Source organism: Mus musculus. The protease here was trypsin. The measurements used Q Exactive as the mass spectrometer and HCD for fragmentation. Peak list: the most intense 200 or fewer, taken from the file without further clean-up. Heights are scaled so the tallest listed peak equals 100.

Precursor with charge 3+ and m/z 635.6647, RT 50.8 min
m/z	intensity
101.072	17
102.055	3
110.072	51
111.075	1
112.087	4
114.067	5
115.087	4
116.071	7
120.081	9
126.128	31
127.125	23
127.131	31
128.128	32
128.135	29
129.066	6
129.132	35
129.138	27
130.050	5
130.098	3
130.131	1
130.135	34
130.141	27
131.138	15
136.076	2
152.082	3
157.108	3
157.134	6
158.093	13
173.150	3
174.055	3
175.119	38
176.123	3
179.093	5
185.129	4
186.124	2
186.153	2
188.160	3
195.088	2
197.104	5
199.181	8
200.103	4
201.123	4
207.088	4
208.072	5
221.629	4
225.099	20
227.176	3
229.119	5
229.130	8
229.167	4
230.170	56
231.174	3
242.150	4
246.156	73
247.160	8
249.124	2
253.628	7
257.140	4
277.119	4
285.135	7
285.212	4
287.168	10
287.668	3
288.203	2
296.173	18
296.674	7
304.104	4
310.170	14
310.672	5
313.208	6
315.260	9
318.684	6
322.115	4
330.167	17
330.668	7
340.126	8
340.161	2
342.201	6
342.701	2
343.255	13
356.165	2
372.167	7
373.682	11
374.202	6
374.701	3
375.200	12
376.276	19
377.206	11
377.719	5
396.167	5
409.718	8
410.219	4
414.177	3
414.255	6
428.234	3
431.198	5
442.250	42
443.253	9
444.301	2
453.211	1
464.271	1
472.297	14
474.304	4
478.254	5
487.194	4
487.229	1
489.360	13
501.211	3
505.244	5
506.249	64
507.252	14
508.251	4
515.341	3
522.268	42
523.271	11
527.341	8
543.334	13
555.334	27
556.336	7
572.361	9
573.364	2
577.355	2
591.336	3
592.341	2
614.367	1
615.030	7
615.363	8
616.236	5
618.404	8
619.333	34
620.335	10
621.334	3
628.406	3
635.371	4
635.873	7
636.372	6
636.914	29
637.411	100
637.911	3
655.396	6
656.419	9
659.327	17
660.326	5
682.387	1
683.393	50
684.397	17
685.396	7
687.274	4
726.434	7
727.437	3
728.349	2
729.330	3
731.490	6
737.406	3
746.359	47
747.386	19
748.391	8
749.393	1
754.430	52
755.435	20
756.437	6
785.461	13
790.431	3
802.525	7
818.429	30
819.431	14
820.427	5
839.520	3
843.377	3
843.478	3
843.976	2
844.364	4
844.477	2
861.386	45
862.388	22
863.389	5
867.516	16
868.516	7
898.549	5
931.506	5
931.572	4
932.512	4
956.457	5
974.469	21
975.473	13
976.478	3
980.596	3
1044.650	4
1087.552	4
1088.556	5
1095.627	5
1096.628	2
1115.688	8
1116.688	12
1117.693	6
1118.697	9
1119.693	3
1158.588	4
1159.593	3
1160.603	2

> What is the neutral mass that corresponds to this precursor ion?
Taking the proton mass 1.00728 off the m/z and then multiplying by 3 gives 1903.972 Da.

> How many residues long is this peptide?
It contains 14 residues.

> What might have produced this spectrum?
[TMT6plex]-M[Oxidation]ELQALIDSHFEAR, 99%

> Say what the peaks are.
175.119 → y1
246.156 → y2
375.200 → y3
522.268 → y4
659.327 → y5
330.167 → y5++
746.359 → y6
373.682 → y6++
861.386 → y7
431.198 → y7++
974.469 → y8
1087.552 → y9
1158.588 → y10
377.206 → b1
506.249 → b2
619.333 → b3
747.386 → b4
818.429 → b5
931.506 → b6
157.108 → y1-H2O
158.093 → y1-NH3
229.130 → y2-NH3
505.244 → y4-NH3
728.349 → y6-H2O
729.330 → y6-NH3
843.377 → y7-H2O
844.364 → y7-NH3
956.457 → y8-H2O
442.250 → b2-CH4SO
555.334 → b3-CH4SO
683.393 → b4-CH4SO
754.430 → b5-CH4SO
867.516 → b6-CH4SO
980.596 → b7-CH4SO
1095.627 → b8-CH4SO
478.254 → a2
591.336 → a3
790.431 → a5
157.134 → int AL-CO
185.129 → int AL
197.104 → int SH-CO
199.181 → int LI-CO
200.103 → int QA
201.123 → int ID-CO
207.088 → int SH-H2O
225.099 → int SH
227.176 → int LI
229.119 → int ID
242.150 → int LQ
249.124 → int FE-CO
257.140 → int HF-CO
277.119 → int FE
285.135 → int HF
322.115 → int DSH-H2O
340.126 → int DSH
342.201 → int LID
372.167 → int SHF
396.167 → int HFE-H2O
414.177 → int HFE
453.211 → int IDSH
487.194 → int DSHF
501.211 → int SHFE
101.072 → Imm-Q
102.055 → Imm-E
110.072 → Imm-H
112.087 → Imm-R-NH3
120.081 → Imm-F
230.170 → intact tag
126.128 → tag reporter
127.125 → tag reporter
127.131 → tag reporter
128.128 → tag reporter
128.135 → tag reporter
129.132 → tag reporter
129.138 → tag reporter
130.131 → tag reporter
130.135 → tag reporter
130.141 → tag reporter
131.138 → tag reporter
111.075 → Imm-H isotope
176.123 → y1 isotope
231.174 → intact tag isotope
247.160 → y2 isotope
330.668 → y5++ isotope
443.253 → b2-CH4SO isotope
507.252 → b2 isotope
508.251 → b2 2nd isotope
523.271 → y4 isotope
556.336 → b3-CH4SO isotope
592.341 → a3 isotope
620.335 → b3 isotope
621.334 → b3 2nd isotope
660.326 → y5 isotope
684.397 → b4-CH4SO isotope
685.396 → b4-CH4SO 2nd isotope
748.391 → b4 isotope
749.393 → b4 2nd isotope
755.435 → b5-CH4SO isotope
756.437 → b5-CH4SO 2nd isotope
819.431 → b5 isotope
820.427 → b5 2nd isotope
862.388 → y7 isotope
863.389 → y7 2nd isotope
868.516 → b6-CH4SO isotope
932.512 → b6 isotope
975.473 → y8 isotope
976.478 → y8 2nd isotope
1088.556 → y9 isotope
1096.628 → b8-CH4SO isotope
1159.593 → y10 isotope
1160.603 → y10 2nd isotope

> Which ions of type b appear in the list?
b1, b2, b3, b4, b5 and b6.